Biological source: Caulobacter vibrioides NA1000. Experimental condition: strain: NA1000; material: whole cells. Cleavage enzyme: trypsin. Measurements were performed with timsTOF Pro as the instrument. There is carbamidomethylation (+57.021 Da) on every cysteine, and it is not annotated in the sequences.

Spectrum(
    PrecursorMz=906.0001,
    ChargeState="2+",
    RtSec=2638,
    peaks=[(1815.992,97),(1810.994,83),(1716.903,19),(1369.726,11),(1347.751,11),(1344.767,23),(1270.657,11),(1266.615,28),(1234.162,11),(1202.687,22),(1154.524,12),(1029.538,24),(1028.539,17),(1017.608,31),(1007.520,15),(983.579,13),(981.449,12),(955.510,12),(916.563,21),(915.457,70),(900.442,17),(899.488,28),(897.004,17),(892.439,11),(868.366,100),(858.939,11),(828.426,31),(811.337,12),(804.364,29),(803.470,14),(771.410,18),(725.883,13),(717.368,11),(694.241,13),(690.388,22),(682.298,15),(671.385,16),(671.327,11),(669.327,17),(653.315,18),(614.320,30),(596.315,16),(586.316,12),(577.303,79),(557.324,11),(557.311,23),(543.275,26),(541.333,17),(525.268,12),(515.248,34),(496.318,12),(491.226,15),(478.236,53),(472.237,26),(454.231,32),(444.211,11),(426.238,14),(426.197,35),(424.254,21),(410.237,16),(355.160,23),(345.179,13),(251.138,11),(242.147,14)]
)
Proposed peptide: ALGLSVEILSGDVEGPVR [very likely]
Modified residues: none
Chemical formula: C79H135N21O27
Mass error: +1.1 ppm
Explained intensity: 23%
Cleavages seen: 8 of 17
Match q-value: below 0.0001
Source protein: E1-E2 cation pump ATPase fixI (fixI, A0A0H3C6P0)
Precursor neutral mass: 1809.986 Da
Stretches of unproven order: A1-G3, L4-S5, E7-I8, D12-V13, E14-R18
Labelled peaks:
1810.994: parent
915.457: y9
828.426: y8
557.311: y5
424.254: b5-H2O
771.410: y7
897.004: parent-H2O++
541.333: b6
1028.539: y10
242.147: b3
983.579: b10
1369.726: y13
1270.657: y12
Likely also present: LAGGETVQDHLTNLIATIGENM[Oxidation]M[Oxidation]VR (3+, m/z 905.79): y5 682.298, y7 868.366, y8 981.449, y11 1266.615